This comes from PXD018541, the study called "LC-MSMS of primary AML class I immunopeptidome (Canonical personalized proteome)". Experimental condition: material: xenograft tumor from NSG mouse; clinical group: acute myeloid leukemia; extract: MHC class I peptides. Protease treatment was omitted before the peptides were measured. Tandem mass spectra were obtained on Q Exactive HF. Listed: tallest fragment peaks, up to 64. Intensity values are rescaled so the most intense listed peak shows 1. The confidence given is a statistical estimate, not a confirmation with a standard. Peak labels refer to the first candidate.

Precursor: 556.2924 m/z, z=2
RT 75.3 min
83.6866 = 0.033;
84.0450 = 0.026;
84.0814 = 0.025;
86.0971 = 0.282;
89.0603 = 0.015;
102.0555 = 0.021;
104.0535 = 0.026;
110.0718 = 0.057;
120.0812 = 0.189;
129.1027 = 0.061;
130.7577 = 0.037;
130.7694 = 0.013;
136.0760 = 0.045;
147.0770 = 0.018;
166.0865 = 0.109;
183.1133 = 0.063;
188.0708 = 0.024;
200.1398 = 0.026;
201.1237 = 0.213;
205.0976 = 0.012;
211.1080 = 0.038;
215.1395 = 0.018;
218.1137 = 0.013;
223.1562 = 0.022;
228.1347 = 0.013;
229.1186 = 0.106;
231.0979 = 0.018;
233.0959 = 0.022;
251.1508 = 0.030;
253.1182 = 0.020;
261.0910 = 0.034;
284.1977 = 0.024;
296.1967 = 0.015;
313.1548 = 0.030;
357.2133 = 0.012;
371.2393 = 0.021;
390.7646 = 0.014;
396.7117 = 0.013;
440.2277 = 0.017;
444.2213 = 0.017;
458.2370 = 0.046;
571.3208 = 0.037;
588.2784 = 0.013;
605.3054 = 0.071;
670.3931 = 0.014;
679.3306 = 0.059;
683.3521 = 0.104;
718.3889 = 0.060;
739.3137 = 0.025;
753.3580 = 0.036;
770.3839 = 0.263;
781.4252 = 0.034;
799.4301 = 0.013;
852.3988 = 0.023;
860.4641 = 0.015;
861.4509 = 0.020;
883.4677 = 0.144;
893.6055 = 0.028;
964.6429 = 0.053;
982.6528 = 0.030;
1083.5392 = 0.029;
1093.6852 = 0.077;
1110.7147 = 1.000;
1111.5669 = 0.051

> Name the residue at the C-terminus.
F = phenylalanine.

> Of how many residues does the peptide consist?
Its length is 10 residues.

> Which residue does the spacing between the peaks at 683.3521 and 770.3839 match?
Observed difference: 87.0318. Matching residue: serine (S). Residue mass: 87.0320.

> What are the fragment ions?
- y1, 166.0865
- y2, 313.1548
- y6, 683.3521
- y7, 770.3839
- y8, 883.4677
- b2, 229.1186
- b8, 799.4301
- y7-NH3, 753.3580
- b2-H2O, 211.1080
- b8-H2O, 781.4252
- a1, 102.0555
- a2, 201.1237
- internal-VISG, 357.2133
- imm. E-H2O, 84.0450
- imm. K-NH3, 84.0814
- imm. L/I, 86.0971
- imm. F, 120.0812

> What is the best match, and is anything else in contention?
* EVISGKGQFF	99%

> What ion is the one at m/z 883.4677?
m/z: 883.4677 | Ion: y8 | Description: the last 8 residues (ISGKGQFF), charge 1+

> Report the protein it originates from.
Protein FRA10AC1 (FRA10AC1, Q70Z53), residues 165 to 174.

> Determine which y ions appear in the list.
y1, y2, y6, y7 and y8.